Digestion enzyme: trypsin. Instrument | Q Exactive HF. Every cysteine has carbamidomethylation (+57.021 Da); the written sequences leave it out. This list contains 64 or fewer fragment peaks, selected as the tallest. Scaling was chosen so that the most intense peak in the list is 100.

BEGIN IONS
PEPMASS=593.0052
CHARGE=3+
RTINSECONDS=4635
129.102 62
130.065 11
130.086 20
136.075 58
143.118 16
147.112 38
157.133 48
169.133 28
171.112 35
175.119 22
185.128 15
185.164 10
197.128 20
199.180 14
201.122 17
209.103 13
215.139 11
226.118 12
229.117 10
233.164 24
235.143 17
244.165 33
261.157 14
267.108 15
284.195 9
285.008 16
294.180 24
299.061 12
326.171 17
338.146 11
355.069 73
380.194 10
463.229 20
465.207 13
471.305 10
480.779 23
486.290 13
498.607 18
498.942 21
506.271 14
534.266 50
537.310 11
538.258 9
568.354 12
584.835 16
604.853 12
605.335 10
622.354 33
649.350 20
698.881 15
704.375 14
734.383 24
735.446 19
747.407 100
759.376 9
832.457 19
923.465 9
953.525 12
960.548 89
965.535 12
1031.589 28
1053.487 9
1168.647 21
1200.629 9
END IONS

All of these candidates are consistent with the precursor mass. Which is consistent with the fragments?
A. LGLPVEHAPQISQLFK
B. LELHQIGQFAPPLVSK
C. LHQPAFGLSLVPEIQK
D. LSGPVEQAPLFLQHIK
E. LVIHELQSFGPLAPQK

The answer is A.

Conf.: very strong, 99%
Annotation: 147.112 is y_1 | 294.180 is y_2 | 622.354 is y_5 | 735.446 is y_6 | 960.548 is y_8 | 480.779 is y_8++ | 1031.589 is y_9 | 1168.647 is y_10 | 584.835 is y_10++ | 649.350 is y_11++ | 698.881 is y_12++ | 747.407 is y_13++ | 498.607 is y_13+++ | 832.457 is y_15++ | 171.112 is b_2 | 284.195 is b_3 | 129.102 is y_1-H2O | 130.086 is y_1-NH3 | 605.335 is y_5-NH3 | 143.118 is a_2 | 326.171 is internal-PVE | 338.146 is internal-EHA | 463.229 is internal-PVEH | 534.266 is internal-PVEHA | 498.942 is y_13+++ M+1